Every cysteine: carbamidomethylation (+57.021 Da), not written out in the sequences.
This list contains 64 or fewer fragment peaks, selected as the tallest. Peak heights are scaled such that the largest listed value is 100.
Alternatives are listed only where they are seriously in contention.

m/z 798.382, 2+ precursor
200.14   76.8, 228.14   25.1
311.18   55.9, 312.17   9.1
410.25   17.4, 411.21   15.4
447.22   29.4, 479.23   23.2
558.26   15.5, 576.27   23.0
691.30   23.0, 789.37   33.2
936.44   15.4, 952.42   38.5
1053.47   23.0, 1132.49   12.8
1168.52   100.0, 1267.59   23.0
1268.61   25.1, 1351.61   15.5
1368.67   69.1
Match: NLTVDTYVNENGEK - secure
Elemental formula: C67H106N18O27
Calculated mass: 1594.7475 Da
Matched intensity: 71%
Backbone bonds with an ion: 8 of 13
Precursor neutral mass: 1594.749 Da
Order taken from the database: N1-L2, V8-N9, N11-K14
Identified fragments: y4+ at 447.22; y5+ at 576.27; y7+ at 789.37; y8+ at 952.42; y9+ at 1053.47; y10+ at 1168.52; y11+ at 1267.59; b2+ at 228.14; y5-H2O+ at 558.26; y12-NH3+ at 1351.61; b3-H2O+ at 311.18; b4-H2O+ at 410.25; a2+ at 200.14

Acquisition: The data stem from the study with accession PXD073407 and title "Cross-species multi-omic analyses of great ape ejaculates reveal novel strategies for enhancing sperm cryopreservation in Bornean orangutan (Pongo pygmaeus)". Species in the dataset: Pan troglodytes and Pongo pygmaeus. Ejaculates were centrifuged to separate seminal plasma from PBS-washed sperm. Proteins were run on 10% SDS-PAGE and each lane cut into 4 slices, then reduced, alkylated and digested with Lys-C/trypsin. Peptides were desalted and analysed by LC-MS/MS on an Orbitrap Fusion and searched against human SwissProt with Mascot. Sample details: material: seminal plasma. The digestion used trypsin. Source instrument: Orbitrap Fusion.